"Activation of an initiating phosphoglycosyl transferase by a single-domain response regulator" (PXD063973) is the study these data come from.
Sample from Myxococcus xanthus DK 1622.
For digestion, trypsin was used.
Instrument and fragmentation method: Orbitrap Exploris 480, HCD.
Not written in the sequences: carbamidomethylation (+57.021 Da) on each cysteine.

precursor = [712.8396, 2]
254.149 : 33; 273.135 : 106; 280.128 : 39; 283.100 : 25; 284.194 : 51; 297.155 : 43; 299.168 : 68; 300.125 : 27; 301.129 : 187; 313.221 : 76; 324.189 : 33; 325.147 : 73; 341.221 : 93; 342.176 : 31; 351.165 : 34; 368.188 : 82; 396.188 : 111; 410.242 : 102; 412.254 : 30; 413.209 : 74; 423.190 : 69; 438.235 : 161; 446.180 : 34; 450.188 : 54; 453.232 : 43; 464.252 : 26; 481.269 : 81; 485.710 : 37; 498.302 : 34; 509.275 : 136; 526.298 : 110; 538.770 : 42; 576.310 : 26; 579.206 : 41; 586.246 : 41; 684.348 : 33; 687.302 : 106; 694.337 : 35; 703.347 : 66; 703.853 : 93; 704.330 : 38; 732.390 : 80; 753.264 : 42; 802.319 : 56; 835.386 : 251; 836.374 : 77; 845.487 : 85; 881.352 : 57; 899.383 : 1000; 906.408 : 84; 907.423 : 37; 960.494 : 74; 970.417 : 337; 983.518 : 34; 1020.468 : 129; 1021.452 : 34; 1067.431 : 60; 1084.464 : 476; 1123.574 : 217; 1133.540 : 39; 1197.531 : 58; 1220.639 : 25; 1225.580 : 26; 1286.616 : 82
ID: GGLLNAPDTYM[Oxidation]EK
Chance of being right: 99%
Elemental formula: C61H97N15O22S | Precursor error: -0.5 ppm | Order taken from the database: G1-L3, M11-K13
What each peak is: 423.190 [y3], 586.246 [y4], 687.302 [y5], 802.319 [y6], 899.383 [y7], 450.188 [y7²⁺], 970.417 [y8], 485.710 [y8²⁺], 1084.464 [y9], 1197.531 [y10], 341.221 [b4], 526.298 [b6], 835.386 [y7-CH4SO], 1067.431 [y9-NH3], 1133.540 [y10-CH4SO], 438.235 [b5-NH3], 509.275 [b6-NH3], 313.221 [a4], 498.302 [a6], 704.330 [precursor-NH3²⁺], 284.194 [int(GLL)], 299.168 [int(LNA)], 412.254 [int(LLNA)]